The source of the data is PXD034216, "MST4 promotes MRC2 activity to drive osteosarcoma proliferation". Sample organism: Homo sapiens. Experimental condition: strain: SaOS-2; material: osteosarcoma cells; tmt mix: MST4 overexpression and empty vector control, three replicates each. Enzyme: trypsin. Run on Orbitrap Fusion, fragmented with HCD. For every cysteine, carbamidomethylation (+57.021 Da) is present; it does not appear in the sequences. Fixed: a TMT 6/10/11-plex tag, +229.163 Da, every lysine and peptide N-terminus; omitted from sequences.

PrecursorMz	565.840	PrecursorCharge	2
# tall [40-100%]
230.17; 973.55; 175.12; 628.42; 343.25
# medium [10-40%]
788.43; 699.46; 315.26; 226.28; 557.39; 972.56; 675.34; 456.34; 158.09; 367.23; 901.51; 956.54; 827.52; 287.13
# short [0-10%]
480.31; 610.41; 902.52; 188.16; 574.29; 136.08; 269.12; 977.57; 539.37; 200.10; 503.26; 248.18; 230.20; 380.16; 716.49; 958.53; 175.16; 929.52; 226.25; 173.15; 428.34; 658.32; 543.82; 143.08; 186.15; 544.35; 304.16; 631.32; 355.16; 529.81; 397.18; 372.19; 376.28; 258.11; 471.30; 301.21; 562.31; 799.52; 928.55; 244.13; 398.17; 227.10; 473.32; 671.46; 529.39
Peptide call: LITAAQER
Conf.: high
Alternative assignments: n/a
PTMs: only the fixed ones | Calculated monoisotopic mass: 1129.6658 Da | Share of listed intensity explained: 61% | Cleavages seen: 7 of 7 | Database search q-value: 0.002 | Protein match: Vacuolar fusion protein MON1 homolog B (MON1B, Q7L1V2) | Residues: 284-291 | Species: Homo sapiens | Residues whose order the peaks leave open: none
Peak assignments:
  143.08 int(AA)
  158.09 y1-NH3
  175.12 y1
  200.10 int(AQ)
  230.17 cleaved tag
  258.11 int(QE)
  287.13 y2-NH3
  304.16 y2
  315.26 a1
  343.25 b1
  428.34 a2
  456.34 b2
  503.26 y4
  529.39 a3
  539.37 b3-H2O
  557.39 b3
  574.29 y5
  610.41 b4-H2O
  628.42 b4
  658.32 y6-NH3
  671.46 a5
  675.34 y6
  699.46 b5
  788.43 y7
  799.52 a6
  827.52 b6